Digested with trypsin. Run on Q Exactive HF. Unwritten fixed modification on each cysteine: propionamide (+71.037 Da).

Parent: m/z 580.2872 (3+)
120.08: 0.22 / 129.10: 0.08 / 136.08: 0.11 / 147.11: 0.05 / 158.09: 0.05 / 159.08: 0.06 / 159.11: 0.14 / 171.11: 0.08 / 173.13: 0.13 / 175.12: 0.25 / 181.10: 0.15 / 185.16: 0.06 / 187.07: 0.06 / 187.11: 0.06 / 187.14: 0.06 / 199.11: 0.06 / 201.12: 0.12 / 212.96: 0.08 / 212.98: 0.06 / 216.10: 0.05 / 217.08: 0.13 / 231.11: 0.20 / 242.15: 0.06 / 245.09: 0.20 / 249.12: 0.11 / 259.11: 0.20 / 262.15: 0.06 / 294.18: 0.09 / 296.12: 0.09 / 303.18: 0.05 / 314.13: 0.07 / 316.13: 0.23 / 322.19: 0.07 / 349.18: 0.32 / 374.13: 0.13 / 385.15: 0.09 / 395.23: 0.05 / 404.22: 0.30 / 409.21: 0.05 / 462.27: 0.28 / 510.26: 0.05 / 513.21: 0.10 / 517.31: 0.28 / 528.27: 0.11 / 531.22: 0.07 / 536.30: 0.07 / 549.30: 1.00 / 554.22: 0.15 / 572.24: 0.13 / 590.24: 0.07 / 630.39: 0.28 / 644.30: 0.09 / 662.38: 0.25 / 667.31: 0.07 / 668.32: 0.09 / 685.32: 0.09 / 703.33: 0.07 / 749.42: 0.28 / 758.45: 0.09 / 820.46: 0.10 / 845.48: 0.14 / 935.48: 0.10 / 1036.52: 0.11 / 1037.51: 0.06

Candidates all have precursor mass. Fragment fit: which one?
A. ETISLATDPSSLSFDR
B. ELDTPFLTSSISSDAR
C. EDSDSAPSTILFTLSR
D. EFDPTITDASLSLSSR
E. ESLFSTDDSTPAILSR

Final answer: D, EFDPTITDASLSLSSR.

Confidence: 99%
Ions assigned: y1 at 175.12, y2 at 262.15, y3 at 349.18, y4 at 462.27, y5 at 549.30, y6 at 662.38, y7 at 749.42, y8 at 820.46, y9 at 935.48, y10 at 1036.52, b5 at 590.24, b6 at 703.33, y1-NH3 at 158.09, y10-NH3^2 at 510.26, b2-H2O at 259.11, b3-H2O at 374.13, b5-H2O at 572.24, b6-H2O at 685.32, a2 at 249.12, int(AS) at 159.08, int(PT-CO) at 171.11, int(SL-CO) at 173.13, int(PT-H2O) at 181.10, int(DA) at 187.07, int(PT) at 199.11, int(SL) at 201.12, int(TD) at 217.08, int(DPT-H2O) at 296.12, int(DPT) at 314.13, int(PTITD) at 528.27, imm F at 120.08